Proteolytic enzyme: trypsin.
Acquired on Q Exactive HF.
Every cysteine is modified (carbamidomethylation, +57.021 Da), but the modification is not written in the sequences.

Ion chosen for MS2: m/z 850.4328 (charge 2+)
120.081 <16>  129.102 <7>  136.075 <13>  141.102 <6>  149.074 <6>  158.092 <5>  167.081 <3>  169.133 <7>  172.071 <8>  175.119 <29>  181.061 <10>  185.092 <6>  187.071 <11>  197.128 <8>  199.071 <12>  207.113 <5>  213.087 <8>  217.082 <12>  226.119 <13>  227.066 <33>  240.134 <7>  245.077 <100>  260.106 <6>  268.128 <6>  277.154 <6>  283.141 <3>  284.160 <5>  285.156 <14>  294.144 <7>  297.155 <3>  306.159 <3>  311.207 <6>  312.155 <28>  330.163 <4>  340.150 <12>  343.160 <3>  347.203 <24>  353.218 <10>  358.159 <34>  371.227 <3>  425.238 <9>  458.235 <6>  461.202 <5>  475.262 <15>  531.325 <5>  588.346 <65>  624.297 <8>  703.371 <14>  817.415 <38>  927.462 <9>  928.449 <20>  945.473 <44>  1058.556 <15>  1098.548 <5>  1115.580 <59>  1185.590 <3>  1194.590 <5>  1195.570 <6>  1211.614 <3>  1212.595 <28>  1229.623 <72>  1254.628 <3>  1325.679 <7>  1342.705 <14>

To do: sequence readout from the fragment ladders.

Precursor record: m/z 850.4328 | charge 2+ | neutral mass 1698.851 Da.

y ions read from the C-terminal end; the starting point is water plus a proton (19.018):
y1 175.119: +156.101 = R
y3 347.203: +172.084 = a gap, perhaps A + T
y4 475.262: +128.059 = Q
y5 588.346: +113.084 = L/I
y6 703.371: +115.025 = D
y7 817.415: +114.044 = N
y8 945.473: +128.058 = Q
y9 1058.556: +113.083 = L/I
y10 1115.580: +57.024 = G
y11 1229.623: +114.043 = N
y12 1342.705: +113.082 = L/I
Taking the last y ion from MH+ leaves 357.15 = a stretch that the mass alone does not identify

The b-ion series, read from the N-terminus, with a start of 1.007 (one proton):
b2 245.077: +244.070 = a gap, perhaps D + E, or M(+15.99) + P
b3 358.159: +113.082 = L/I

That gives <gap 244.070>LLNGLQNDLQ<gap 172.084>R; these steps do not settle the rest. L is written for L/I.

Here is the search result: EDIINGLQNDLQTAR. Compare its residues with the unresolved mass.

The gap of 244.070 is ED, calculated 244.070.
The gap of 172.084 is TA, calculated 172.085.
Total: 1698.854 Da calculated, 1698.851 Da from the precursor.

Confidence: secure, 99%
Fragment annotation: 175.12: y1+; 347.20: y3+; 475.26: y4+; 588.35: y5+; 703.37: y6+; 817.42: y7+; 945.47: y8+; 1058.56: y9+; 1115.58: y10+; 1229.62: y11+; 1342.71: y12+; 245.08: b2+; 358.16: b3+; 158.09: y1-NH3+; 458.24: y4-NH3+; 927.46: y8-H2O+; 928.45: y8-NH3+; 1098.55: y10-NH3+; 1211.61: y11-H2O+; 1212.60: y11-NH3+; 1325.68: y12-NH3+; 227.07: b2-H2O+; 340.15: b3-H2O+; 624.30: b6-H2O+; 217.08: a2+; 330.16: a3+; 172.07: NG internal; 285.16: ING internal; 343.16: NDL internal